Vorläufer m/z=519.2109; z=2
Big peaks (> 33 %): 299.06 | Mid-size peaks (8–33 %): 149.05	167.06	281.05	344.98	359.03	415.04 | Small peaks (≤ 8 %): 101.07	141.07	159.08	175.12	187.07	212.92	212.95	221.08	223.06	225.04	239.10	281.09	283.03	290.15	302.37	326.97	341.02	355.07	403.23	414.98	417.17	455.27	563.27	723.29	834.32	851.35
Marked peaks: 175.12 -> y(1), 290.15 -> y(2), 403.23 -> y(3), 563.27 -> y(4), 723.29 -> y(5), 851.35 -> y(6), 187.07 -> b(2), 834.32 -> y(6)-NH3, 417.17 -> y(6)-H2O++, 159.08 -> a(2), 101.07 -> imm Q
Possible identities:
1) GEQC(cam)C(cam)IDR (90%)
Calculated monoisotopic mass: 1036.4066 Da
Backbone bonds with an ion: 6 of 7
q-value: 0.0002
Protein: Mitochondrial import inner membrane translocase subunit TIM12 (TIM12, P32830)
Protein positions: 58-65
Taxon: Saccharomyces cerevisiae
Residues the ladder does not order: G1-E2

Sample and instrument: The sample originates from Saccharomyces cerevisiae. Experimental condition: material: isolated mitochondria; extract: digitonin-solubilised protein complexes, blue native gel slice; fraction: gel slice 113. Enzyme: trypsin. These spectra were measured on Orbitrap Exploris 480.